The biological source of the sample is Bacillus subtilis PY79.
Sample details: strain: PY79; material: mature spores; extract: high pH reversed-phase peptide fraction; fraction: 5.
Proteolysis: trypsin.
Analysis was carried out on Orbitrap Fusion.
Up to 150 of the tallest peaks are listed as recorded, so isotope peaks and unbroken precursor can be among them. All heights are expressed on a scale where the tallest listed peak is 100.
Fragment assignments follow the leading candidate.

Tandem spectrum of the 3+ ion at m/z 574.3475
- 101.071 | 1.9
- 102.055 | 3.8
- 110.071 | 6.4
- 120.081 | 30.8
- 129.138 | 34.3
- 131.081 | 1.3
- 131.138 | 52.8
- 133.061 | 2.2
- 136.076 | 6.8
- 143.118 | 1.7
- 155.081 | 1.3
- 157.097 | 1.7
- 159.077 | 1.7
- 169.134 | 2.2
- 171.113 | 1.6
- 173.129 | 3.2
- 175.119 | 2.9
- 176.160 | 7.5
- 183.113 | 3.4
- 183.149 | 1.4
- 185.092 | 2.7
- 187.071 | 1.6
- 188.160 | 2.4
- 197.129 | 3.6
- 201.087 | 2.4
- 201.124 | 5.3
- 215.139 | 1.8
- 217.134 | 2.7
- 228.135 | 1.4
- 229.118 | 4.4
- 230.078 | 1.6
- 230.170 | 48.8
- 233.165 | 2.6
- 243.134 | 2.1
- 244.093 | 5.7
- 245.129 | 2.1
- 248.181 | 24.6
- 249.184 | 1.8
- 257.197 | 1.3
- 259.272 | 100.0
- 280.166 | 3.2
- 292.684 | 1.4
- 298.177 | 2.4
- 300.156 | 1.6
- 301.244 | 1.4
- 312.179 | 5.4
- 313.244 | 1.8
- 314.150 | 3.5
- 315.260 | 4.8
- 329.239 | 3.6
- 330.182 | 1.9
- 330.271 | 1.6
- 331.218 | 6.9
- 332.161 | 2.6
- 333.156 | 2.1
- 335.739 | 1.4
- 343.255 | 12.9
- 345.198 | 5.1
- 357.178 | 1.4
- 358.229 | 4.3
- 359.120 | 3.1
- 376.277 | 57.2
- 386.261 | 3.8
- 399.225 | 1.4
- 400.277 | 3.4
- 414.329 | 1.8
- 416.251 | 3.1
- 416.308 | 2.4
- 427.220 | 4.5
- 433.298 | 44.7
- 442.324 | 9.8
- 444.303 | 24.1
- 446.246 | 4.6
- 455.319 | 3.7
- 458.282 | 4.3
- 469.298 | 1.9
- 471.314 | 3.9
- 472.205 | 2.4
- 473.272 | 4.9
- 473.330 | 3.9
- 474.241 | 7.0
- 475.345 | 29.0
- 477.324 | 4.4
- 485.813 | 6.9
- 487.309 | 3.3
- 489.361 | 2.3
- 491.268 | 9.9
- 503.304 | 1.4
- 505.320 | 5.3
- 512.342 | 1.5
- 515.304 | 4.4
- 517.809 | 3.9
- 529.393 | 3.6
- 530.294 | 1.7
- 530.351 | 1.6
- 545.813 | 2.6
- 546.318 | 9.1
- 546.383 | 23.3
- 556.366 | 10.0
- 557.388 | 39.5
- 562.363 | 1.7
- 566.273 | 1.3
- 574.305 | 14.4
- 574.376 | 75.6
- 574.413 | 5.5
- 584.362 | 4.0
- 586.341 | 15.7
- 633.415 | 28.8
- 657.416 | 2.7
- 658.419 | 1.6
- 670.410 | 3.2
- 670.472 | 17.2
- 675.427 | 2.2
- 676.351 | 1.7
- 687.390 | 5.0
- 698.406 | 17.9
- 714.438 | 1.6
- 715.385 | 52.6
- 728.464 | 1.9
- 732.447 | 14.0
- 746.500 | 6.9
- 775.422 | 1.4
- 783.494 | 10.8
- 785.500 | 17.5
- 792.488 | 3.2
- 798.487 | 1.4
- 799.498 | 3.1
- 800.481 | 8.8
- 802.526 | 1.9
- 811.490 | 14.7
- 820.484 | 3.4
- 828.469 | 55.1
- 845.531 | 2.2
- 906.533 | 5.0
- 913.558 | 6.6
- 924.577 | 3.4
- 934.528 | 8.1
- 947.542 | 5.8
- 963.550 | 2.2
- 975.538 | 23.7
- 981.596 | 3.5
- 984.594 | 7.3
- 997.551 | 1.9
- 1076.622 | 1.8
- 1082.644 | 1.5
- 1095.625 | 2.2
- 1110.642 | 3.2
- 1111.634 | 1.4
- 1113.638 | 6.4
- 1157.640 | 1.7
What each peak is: 101.071 [immonium Q], 102.055 [immonium E], 120.081 [immonium F], 129.138 [reporter], 131.138 [reporter], 230.170 [tag ion], 358.229 [b1], 376.277 [y1], 471.314 [b2], 475.345 [y2], 546.383 [y3], 586.341 [b3], 633.415 [y4], 687.390 [a4], 715.385 [b4], 746.500 [y5], 828.469 [b5], 947.542 [a6], 975.538 [b6], 1157.640 [b8-H2O]
Suggested sequence: [TMT6plex]-QIDELFLSAVK[TMT6plex] - confident, 99%
PTMs: a TMT 6/10/11-plex tag on the N-terminus and a TMT 6/10/11-plex tag on K11 | Calculated monoisotopic mass: 1720.0177 Da | Precursor mass error: +1.7 ppm | Bond coverage: 10 of 10 | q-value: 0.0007 | Protein's organism: Bacillus subtilis | Order not fixed by the main ion series: none